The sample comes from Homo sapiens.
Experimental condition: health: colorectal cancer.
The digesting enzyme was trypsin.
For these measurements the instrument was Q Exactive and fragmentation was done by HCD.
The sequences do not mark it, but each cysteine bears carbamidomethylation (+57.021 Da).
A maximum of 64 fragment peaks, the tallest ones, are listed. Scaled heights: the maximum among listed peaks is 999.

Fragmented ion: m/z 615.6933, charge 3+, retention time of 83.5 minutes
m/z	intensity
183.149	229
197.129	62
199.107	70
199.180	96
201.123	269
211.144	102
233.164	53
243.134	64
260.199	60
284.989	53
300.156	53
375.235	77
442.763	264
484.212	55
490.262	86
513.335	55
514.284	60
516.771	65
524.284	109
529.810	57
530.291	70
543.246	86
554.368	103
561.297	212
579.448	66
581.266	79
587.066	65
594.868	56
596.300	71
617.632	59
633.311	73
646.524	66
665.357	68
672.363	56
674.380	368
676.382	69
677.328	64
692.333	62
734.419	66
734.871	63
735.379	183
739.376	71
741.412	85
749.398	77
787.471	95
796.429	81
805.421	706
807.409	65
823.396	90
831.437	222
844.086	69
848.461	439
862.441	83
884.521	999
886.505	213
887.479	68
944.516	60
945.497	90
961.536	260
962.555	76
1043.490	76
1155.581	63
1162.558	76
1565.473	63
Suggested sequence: KE[-18.0106]GGLGPLNIPLLADVTR
How sure: more likely than not, 80%
Other candidates: something else [less likely, 20%]
Labelled peaks: PL-28 internal (183.149), VT internal (201.123), PL internal (211.144), LAD internal (300.156), y_3 (375.235), y_8^2+ (442.763), y_4 (490.262), b_6 (524.284), b_11^2+ (529.810), y_5 (561.297), y_6 (674.380), b_8 (734.419), y_7 (787.471), b_9-17 (831.437), b_9 (848.461), y_8 (884.521), b_10-17 (944.516), b_10 (961.536)